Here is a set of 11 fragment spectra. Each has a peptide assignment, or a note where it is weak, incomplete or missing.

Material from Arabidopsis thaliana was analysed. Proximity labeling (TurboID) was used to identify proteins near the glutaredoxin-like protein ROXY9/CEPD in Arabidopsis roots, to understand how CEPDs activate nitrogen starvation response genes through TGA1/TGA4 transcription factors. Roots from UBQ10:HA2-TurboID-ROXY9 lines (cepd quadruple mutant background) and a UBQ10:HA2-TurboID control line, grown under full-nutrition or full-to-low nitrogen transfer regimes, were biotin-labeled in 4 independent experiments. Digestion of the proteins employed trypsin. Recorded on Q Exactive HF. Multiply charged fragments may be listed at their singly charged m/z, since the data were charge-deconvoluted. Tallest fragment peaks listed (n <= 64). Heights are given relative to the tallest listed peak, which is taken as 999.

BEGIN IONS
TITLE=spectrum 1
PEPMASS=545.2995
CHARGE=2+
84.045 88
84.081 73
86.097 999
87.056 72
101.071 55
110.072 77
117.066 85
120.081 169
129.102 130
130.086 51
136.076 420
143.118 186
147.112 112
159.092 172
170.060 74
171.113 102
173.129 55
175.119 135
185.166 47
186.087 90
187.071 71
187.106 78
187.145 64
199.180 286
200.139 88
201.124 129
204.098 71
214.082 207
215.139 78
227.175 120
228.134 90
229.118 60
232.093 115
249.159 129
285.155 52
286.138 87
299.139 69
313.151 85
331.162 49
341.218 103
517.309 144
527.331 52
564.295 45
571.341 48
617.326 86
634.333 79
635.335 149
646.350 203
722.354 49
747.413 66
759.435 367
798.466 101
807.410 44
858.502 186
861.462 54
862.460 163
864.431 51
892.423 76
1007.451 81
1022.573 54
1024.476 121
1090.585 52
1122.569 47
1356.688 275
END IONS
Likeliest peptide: (cam)-SSVLESVVGR [70%]
Observed mass: 1088.584 Da
Ions assigned: 175.119 = y1, 517.309 = y5, 646.350 = y6, 759.435 = y7, 858.502 = y8, 232.093 = b2, 331.162 = b3, 214.082 = b2-H2O, 313.151 = b3-H2O, 117.066 = a1, 204.098 = a2, 84.045 = E-H2O immonium, 86.097 = L/I immonium

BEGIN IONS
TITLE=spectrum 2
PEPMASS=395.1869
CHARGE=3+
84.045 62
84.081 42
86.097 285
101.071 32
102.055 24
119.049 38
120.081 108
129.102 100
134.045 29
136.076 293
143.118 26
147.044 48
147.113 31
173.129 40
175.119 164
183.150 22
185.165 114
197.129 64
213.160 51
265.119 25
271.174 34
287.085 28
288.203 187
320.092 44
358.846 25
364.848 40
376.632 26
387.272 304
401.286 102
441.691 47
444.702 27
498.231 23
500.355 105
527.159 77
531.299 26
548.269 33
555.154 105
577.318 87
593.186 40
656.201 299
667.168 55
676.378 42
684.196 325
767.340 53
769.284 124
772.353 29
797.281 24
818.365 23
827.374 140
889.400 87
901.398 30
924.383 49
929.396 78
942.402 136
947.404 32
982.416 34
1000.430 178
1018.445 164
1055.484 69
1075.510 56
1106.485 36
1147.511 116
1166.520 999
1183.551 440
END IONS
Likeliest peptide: QLDC(cam)ELVIR and a calcium ion in place of two protons (+37.947 Da), position not fixed by the fragments [45%]; alternatively QLDC(cam)EIVIR with a calcium ion in place of two protons (+37.947 Da) (unlocalised) [45%]
Observed mass: 1182.539 Da
Ions assigned (first sequence): 175.119 = y1, 288.203 = y2, 387.272 = y3, 500.355 = y4, 942.402 = y7, 1055.484 = y8, 555.154 = b4, 684.196 = b5, 797.281 = b6, 271.174 = y2-NH3, 924.383 = y7-H2O, 667.168 = b5-NH3, 101.071 = a1, 527.159 = a4, 656.201 = a5, 769.284 = a6, 1183.551 = p, 84.045 = E-H2O immonium, 86.097 = L/I immonium, 102.055 = E immonium

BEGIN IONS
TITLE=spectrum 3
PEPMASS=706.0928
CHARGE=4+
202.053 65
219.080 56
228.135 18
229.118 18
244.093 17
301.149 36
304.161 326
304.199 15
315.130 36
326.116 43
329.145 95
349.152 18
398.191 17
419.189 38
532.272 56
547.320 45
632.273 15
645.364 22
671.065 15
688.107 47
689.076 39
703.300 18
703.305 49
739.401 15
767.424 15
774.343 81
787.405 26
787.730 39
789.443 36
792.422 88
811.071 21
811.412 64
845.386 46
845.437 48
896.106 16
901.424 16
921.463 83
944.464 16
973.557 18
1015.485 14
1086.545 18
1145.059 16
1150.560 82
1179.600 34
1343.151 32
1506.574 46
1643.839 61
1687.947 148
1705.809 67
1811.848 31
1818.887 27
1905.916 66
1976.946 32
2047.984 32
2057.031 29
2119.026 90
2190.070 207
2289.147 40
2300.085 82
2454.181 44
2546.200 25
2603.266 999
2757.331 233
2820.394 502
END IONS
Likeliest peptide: AM(ox)GDAAVAAAASIGYIGVGTVEFLLDER and a potassium ion in place of a proton (+37.956 Da), position not fixed by the fragments [90%]
Observed mass: 2820.342 Da
Ions assigned: 304.161 = y2, 419.189 = y3, 532.272 = y4, 645.364 = y5, 792.422 = y6, 1705.809 = y15, 1818.887 = y16, 1905.916 = y17, 1976.946 = y18, 2047.984 = y19, 2119.026 = y20, 2190.070 = y21, 2289.147 = y22, 1145.059 = y22++, 2603.266 = y26, 219.080 = b2, 632.273 = b7, 703.305 = b8, 774.343 = b9, 845.386 = b10, 944.464 = y17-H2O++, 1015.485 = y19-H2O++, 1086.545 = y21-H2O++, 2454.181 = b26-CH4SO, 229.118 = internal LD, 244.093 = internal GDA, 301.149 = internal AAAS, 315.130 = internal GDAA

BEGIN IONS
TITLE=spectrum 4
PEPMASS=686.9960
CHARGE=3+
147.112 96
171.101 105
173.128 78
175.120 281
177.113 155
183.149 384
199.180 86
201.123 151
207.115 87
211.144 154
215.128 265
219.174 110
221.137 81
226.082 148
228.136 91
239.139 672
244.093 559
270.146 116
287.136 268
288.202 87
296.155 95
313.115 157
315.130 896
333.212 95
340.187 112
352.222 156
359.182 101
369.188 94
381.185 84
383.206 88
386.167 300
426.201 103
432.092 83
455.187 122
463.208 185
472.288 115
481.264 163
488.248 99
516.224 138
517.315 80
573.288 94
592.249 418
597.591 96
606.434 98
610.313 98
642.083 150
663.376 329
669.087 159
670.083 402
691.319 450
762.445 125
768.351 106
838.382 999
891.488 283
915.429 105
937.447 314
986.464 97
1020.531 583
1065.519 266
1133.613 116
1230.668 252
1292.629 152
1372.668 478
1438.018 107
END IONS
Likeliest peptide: (fo)-TNAASFFGGLQVFVEQC(cam)R [85%]
PTMs: formylation on the N-terminus and carbamidomethylation on C17
Monoisotopic mass: 2057.9629 Da
Observed mass: 2057.966 Da
Residues the ladder does not order: T1-N2, S5-F7, G8-L10, Q16-C17
Ions assigned: 175.120 = y1, 463.208 = y3, 592.249 = y4, 691.319 = y5, 838.382 = y6, 937.447 = y7, 1065.519 = y8, 1292.629 = y11, 244.093 = b2, 315.130 = b3, 386.167 = b4, 226.082 = b2-H2O, 455.187 = b5-H2O, 287.136 = a3, 228.136 = internal GGL

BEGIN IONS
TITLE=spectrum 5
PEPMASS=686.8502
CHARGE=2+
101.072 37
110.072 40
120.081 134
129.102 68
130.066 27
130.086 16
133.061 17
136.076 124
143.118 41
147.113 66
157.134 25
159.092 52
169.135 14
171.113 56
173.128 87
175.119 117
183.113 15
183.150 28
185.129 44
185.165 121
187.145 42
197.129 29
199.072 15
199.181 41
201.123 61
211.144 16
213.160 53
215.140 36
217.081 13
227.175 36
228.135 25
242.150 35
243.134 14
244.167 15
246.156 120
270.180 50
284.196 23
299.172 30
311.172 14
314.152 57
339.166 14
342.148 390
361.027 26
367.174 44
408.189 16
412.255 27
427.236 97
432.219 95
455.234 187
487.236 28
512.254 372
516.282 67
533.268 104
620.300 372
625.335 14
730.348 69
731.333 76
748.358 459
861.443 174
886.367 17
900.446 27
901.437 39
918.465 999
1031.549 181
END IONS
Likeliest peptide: C(pyrocam)VVIGLQSTGEAR [70%]
Observed mass: 1371.686 Da
Ions assigned: 175.119 = y1, 246.156 = y2, 432.219 = y4, 533.268 = y5, 620.300 = y6, 748.358 = y7, 861.443 = y8, 918.465 = y9, 1031.549 = y10, 516.282 = y10++, 342.148 = b3, 455.234 = b4, 512.254 = b5, 625.335 = b6, 730.348 = y7-H2O, 731.333 = y7-NH3, 900.446 = y9-H2O, 901.437 = y9-NH3, 314.152 = a3, 427.236 = a4, 143.118 = internal IG-CO, 171.113 = internal IG, 185.165 = internal VI-CO, 213.160 = internal VI, 242.150 = internal LQ, 270.180 = internal VIG, 284.196 = internal IGL, 299.172 = internal GLQ, 412.255 = internal IGLQ, 101.072 = Q immonium

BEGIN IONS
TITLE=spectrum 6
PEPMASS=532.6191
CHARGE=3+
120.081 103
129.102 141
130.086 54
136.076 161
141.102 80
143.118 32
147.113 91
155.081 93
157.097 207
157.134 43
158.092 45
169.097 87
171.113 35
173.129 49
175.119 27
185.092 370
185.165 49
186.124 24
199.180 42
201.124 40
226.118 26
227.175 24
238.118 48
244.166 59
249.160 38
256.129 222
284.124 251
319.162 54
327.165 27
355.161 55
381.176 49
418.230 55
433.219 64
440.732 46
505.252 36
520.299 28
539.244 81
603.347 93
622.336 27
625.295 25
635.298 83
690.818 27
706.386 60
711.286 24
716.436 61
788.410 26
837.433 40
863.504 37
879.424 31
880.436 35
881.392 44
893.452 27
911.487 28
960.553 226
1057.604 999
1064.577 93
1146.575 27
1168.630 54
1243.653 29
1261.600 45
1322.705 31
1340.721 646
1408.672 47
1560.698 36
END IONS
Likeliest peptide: SPAPGEPPFIK(cam)VGDK [85%]
PTMs: carbamidomethylation on K11
Monoisotopic mass: 1594.8355 Da
Observed mass: 1594.835 Da
Residues the ladder does not order: S1-P2, G5-E6, G13-D14
Ions assigned: 147.113 = y1, 319.162 = y3, 418.230 = y4, 603.347 = y5, 716.436 = y6, 863.504 = y7, 960.553 = y8, 1057.604 = y9, 1243.653 = y11, 622.336 = y11++, 1340.721 = y12, 706.386 = y13++, 185.092 = b2, 256.129 = b3, 539.244 = b6, 129.102 = y1-H2O, 130.086 = y1-NH3, 520.299 = y9-H2O++, 1168.630 = y10-H2O, 1322.705 = y12-H2O, 238.118 = b3-H2O, 157.097 = a2, 141.102 = internal PA-CO, 155.081 = internal PG, 169.097 = internal PA, 226.118 = internal APG, 284.124 = internal PGE, 355.161 = internal APGE, 381.176 = internal PGEP, 625.295 = internal PGEPPF, 120.081 = F immonium

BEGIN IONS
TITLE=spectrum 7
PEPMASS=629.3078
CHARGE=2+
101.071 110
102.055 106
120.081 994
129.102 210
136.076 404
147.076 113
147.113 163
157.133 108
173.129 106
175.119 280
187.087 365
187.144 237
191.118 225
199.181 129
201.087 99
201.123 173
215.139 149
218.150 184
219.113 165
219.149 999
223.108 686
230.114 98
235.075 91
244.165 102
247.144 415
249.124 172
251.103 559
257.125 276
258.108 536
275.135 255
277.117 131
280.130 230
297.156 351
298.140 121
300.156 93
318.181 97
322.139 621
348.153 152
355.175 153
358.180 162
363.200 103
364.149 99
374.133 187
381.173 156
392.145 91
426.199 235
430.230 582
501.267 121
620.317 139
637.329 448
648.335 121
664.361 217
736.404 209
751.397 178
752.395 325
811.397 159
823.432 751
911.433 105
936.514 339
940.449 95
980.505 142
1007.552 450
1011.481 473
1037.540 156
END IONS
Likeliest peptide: FVAEYFAPN(deam)AK [98%]
PTMs: deamidation on N9
Monoisotopic mass: 1256.6077 Da
Observed mass: 1256.601 Da
Residues the ladder does not order: F1-V2, P8-N9
Ions assigned: 147.113 = y1, 218.150 = y2, 430.230 = y4, 501.267 = y5, 648.335 = y6, 811.397 = y7, 940.449 = y8, 1011.481 = y9, 247.144 = b2, 318.181 = b3, 129.102 = y1-H2O, 201.123 = y2-NH3, 219.149 = a2, 300.156 = internal VAE, 364.149 = internal AEY, 102.055 = E immonium, 120.081 = F immonium, 136.076 = Y immonium

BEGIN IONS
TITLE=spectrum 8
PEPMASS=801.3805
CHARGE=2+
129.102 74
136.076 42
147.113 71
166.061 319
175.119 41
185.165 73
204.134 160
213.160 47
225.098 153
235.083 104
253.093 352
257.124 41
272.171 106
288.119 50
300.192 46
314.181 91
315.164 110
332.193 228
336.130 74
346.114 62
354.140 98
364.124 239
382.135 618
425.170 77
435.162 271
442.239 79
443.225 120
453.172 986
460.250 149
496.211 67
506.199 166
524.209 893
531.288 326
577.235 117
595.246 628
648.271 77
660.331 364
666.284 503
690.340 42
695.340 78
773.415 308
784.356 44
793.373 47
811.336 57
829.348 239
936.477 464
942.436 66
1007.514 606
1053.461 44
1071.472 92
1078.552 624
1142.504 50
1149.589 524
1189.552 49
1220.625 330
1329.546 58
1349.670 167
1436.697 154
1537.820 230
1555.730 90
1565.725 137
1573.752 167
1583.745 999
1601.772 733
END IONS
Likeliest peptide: (fo)-HSEAAAAYIEAQQGK [90%]
PTMs: formylation on the N-terminus
Monoisotopic mass: 1600.7481 Da
Observed mass: 1600.746 Da
Residues the ladder does not order: none
Ions assigned: 147.113 = y1, 204.134 = y2, 332.193 = y3, 460.250 = y4, 531.288 = y5, 660.331 = y6, 773.415 = y7, 936.477 = y8, 1007.514 = y9, 1078.552 = y10, 1149.589 = y11, 1220.625 = y12, 1349.670 = y13, 1436.697 = y14, 166.061 = b1, 253.093 = b2, 382.135 = b3, 453.172 = b4, 524.209 = b5, 595.246 = b6, 666.284 = b7, 829.348 = b8, 942.436 = b9, 1071.472 = b10, 1142.504 = b11, 129.102 = y1-H2O, 314.181 = y3-H2O, 315.164 = y3-NH3, 442.239 = y4-H2O, 443.225 = y4-NH3, 235.083 = b2-H2O, 364.124 = b3-H2O, 435.162 = b4-H2O, 506.199 = b5-H2O, 577.235 = b6-H2O, 648.271 = b7-H2O, 811.336 = b8-H2O, 1053.461 = b10-H2O, 225.098 = a2, 354.140 = a3, 496.211 = a5, 257.124 = internal QQ, 288.119 = internal SEA, 136.076 = Y immonium

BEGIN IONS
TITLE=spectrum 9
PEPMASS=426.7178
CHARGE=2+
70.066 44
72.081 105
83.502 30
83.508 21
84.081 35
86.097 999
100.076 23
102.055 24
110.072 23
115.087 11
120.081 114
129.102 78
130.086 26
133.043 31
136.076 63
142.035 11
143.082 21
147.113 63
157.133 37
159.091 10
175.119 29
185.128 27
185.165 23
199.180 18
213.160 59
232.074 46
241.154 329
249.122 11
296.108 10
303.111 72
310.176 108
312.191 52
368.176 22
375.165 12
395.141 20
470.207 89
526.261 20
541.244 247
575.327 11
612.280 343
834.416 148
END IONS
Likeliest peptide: (fo)-VLAAC(cam)YK [85%]
PTMs: formylation on the N-terminus and carbamidomethylation on C5
Monoisotopic mass: 851.4211 Da
Observed mass: 851.421 Da
Residues the ladder does not order: V1-L2
Ions assigned: 147.113 = y1, 310.176 = y2, 470.207 = y3, 541.244 = y4, 612.280 = y5, 241.154 = b2, 312.191 = b3, 129.102 = y1-H2O, 130.086 = y1-NH3, 100.076 = a1, 213.160 = a2, 115.087 = internal AA-CO, 143.082 = internal AA, 157.133 = internal LA-CO, 185.128 = internal LA, 232.074 = internal AC(cam), 303.111 = internal AAC(cam), 395.141 = internal AC(cam)Y, 72.081 = V immonium, 84.081 = K-NH3 immonium, 86.097 = L/I immonium, 133.043 = C(cam) immonium, 136.076 = Y immonium

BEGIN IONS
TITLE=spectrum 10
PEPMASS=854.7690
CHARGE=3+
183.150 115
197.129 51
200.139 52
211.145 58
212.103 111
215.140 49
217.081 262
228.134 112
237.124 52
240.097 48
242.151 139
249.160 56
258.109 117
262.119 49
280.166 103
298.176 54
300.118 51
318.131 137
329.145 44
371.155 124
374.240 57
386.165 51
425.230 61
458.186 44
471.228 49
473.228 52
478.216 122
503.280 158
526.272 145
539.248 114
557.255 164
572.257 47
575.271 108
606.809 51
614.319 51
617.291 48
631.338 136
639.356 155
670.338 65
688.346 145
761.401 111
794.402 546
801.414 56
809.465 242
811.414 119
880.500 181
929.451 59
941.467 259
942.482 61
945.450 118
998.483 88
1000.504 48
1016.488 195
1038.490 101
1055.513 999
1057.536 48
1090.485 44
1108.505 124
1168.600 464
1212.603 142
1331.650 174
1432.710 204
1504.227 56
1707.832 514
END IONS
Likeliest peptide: TDTASVLQEAITYINFYQEQVK via the M+1 peak [99%]
PTMs: none
Monoisotopic mass: 2560.2697 Da
Observed mass: 2561.285 Da (M+1 peak)
Residues the ladder does not order: T1-D2, A4-V6, Q8-E9, Q20-K22
Ions assigned: 374.240 = y3, 503.280 = y4, 631.338 = y5, 794.402 = y6, 941.467 = y7, 1055.513 = y8, 1168.600 = y9, 1331.650 = y10, 1432.710 = y11, 217.081 = b2, 318.131 = b3, 575.271 = b6, 688.346 = b7, 945.450 = b9, 1016.488 = b10, 614.319 = y5-NH3, 1038.490 = y8-NH3, 300.118 = b3-H2O, 371.155 = b4-H2O, 458.186 = b5-H2O, 557.255 = b6-H2O, 670.338 = b7-H2O, 998.483 = b10-H2O, 1212.603 = b12-H2O, 197.129 = internal IT-H2O, 200.139 = internal IN-CO, 215.140 = internal IT, 228.134 = internal IN, 240.097 = internal QE-H2O, 242.151 = internal LQ, 258.109 = internal QE, 262.119 = internal NF, 329.145 = internal QEA, 386.165 = internal QEQ

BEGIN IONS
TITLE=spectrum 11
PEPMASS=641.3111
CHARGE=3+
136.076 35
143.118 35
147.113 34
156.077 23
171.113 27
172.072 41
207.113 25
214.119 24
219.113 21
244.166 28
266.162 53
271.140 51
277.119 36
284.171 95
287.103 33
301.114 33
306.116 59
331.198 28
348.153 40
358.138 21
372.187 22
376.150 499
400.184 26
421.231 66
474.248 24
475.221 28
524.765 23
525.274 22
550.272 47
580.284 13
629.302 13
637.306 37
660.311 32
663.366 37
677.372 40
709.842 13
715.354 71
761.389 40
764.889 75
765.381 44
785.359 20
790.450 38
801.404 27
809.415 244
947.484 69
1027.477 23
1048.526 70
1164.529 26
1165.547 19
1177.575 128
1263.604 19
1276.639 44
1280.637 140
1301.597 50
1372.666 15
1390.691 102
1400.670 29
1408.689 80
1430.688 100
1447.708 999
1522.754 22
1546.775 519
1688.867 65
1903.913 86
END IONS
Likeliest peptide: (fo)-EFAVGNVETHFIEHHK [85%]
PTMs: formylation on the N-terminus
Monoisotopic mass: 1920.9119 Da
Observed mass: 1920.911 Da
Residues the ladder does not order: E1-F2, H10-F11
Ions assigned: 147.113 = y1, 284.171 = y2, 421.231 = y3, 550.272 = y4, 663.366 = y5, 947.484 = y7, 474.248 = y7++, 1048.526 = y8, 524.765 = y8++, 1177.575 = y9, 1276.639 = y10, 1390.691 = y11, 1447.708 = y12, 1546.775 = y13, 809.415 = y14++, 376.150 = b3, 475.221 = b4, 1372.666 = b12, 266.162 = y2-H2O, 580.284 = y9-H2O++, 1430.688 = y12-NH3, 715.354 = y12-H2O++, 764.889 = y13-H2O++, 765.381 = y13-NH3++, 287.103 = b2-H2O, 358.138 = b3-H2O, 277.119 = a2, 348.153 = a3, 143.118 = internal AV-CO, 171.113 = internal AV, 172.072 = internal GN, 214.119 = internal NV, 219.113 = internal FA, 271.140 = internal VGN, 400.184 = internal GNVE